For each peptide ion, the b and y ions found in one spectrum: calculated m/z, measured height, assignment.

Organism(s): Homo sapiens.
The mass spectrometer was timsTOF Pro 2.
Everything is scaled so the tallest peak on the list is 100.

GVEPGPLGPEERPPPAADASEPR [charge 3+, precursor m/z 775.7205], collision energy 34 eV
559.283	79 <y5+>
650.351	42 <b7+>
696.847	50 <y13++>
809.895	52 <y15++>
838.405	46 <y16++>
913.437	46 <y9+>
943.474	68 <y18++>
1010.490	37 <y10+>
1020.511	86 <y20++>
1027.495	100 <b21++>
1062.510	19 <b11+>
1107.543	36 <y11+>

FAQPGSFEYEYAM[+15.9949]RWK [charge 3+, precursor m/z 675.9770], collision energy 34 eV
219.113	43 <b2+>
347.171	88 <b3+>
435.718	100 <y6++>
501.246	74 <b5+>
588.278	21 <b6+>
636.329	42 <y4+>
646.292	61 <y9++>
707.366	58 <y5+>
763.343	69 <y11++>
791.853	62 <y12++>
840.380	90 <y13++>
870.429	57 <y6+>
904.409	59 <y14++>
940.409	44 <b15++>
999.472	31 <y7+>
1027.452	19 <b9+>
1162.535	33 <y8+>
1291.578	40 <y9+>

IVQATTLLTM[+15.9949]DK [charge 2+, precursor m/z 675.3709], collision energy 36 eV
341.218	100 <b3+>
409.175	100 <y3+>
412.255	93 <b4+>
510.223	72 <y4+>
513.303	40 <b5+>
623.307	59 <y5+>
727.435	78 <b7+>
736.391	34 <y6+>
837.439	62 <y7+>
938.486	67 <y8+>
1009.523	61 <y9+>
1137.582	43 <y10+>

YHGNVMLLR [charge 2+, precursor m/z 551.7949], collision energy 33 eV
288.203	62 <y2+>
301.130	62 <b2+>
532.328	12 <y4+>
571.262	57 <b5+>
745.439	83 <y6+>
802.460	100 <y7+>
815.387	58 <b7+>

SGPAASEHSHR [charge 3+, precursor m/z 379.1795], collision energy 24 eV
376.675	84 <y6++>
399.210	51 <y3+>
447.712	100 <y8++>
496.239	76 <y9++>
536.269	92 <y4+>
752.343	12 <y6+>
823.381	37 <y7+>
894.418	52 <y8+>

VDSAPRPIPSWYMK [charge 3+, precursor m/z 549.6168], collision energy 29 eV
278.153	53 <y2+>
302.135	38 <b3+>
373.172	42 <b4+>
406.194	46 <y6++>
441.217	42 <y3+>
589.313	50 <y9++>
627.296	21 <y4+>
637.839	100 <y10++>
714.328	36 <y5+>
716.874	72 <y12++>
723.378	23 <b7+>
774.387	73 <y13++>
811.381	23 <y6+>
836.462	32 <b8+>

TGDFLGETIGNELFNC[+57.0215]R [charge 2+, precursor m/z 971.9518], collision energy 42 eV
421.172	60 <b4+>
449.193	99 <y3+>
534.256	81 <b5+>
591.277	100 <b6+>
596.261	73 <y4+>
709.345	59 <y5+>
720.320	65 <b7+>
821.368	40 <b8+>
838.388	57 <y6+>
934.452	46 <b9+>
991.473	56 <b10+>
1009.452	53 <y8+>
1105.516	34 <b11+>
1223.584	58 <y10+>
1352.626	73 <y11+>
1409.648	57 <y12+>

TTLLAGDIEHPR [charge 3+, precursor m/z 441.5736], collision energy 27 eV
272.172	48 <y2+>
409.231	28 <y3+>
412.206	45 <y7++>
447.725	46 <y8++>
504.267	41 <y9++>
538.273	100 <y4+>
560.809	46 <y10++>
651.357	28 <y5+>
766.384	43 <y6+>
823.406	93 <y7+>
894.443	86 <y8+>
1007.527	22 <y9+>